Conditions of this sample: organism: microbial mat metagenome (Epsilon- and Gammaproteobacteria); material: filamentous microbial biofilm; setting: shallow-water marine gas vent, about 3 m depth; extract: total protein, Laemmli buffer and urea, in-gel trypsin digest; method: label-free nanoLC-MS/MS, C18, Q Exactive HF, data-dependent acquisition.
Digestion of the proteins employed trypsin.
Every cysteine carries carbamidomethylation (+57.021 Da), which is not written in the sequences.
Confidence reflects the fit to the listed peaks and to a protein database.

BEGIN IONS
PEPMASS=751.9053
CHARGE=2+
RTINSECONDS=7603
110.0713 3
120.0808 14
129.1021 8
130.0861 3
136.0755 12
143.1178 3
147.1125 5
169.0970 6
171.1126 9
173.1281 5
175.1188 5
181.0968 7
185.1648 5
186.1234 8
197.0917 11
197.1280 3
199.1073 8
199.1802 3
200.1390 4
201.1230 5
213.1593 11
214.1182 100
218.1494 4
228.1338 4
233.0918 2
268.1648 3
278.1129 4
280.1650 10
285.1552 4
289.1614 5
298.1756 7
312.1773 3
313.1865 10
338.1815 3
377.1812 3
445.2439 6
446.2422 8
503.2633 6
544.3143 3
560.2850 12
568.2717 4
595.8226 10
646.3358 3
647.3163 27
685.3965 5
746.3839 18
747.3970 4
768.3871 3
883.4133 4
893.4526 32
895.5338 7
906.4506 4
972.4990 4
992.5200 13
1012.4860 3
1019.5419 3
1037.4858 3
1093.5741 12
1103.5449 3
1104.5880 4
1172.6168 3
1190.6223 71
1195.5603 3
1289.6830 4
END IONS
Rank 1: VNVPTVFVSGGPMAK 99%
Chemical formula: C68H111N17O19S
Calculated monoisotopic mass: 1501.7963 Da
Error: -0.2 ppm
Intensity explained: 74%
Bond coverage: 12 of 14
Observed mass: 1501.796 Da
Order not shown by the fragments: V1-N2, P12-M13
Peak annotations:
m/z 214.1182: b2
m/z 1190.6223: y12
m/z 893.4526: y9
m/z 647.3163: y7
m/z 746.3839: y8
m/z 120.0808: immonium F
m/z 992.5200: y10
m/z 1093.5741: y11
m/z 560.2850: y6
m/z 197.0917: b2-17
m/z 313.1865: b3
m/z 280.1650: int VPT-18
m/z 171.1126: int PT-28
m/z 199.1073: int PT
m/z 186.1234: a2
m/z 446.2422: y4
m/z 129.1021: y1-18
m/z 181.0968: int PT-18
m/z 298.1756: int VPT
m/z 445.2439: int PTVF
m/z 503.2633: y5
m/z 147.1125: y1
m/z 201.1230: y2-17
m/z 1289.6830: y13
m/z 218.1494: y2
m/z 200.1390: y2-18
m/z 1172.6168: y12-18
m/z 544.3143: int PTVFV
m/z 130.0861: y1-17
m/z 197.1280: int VP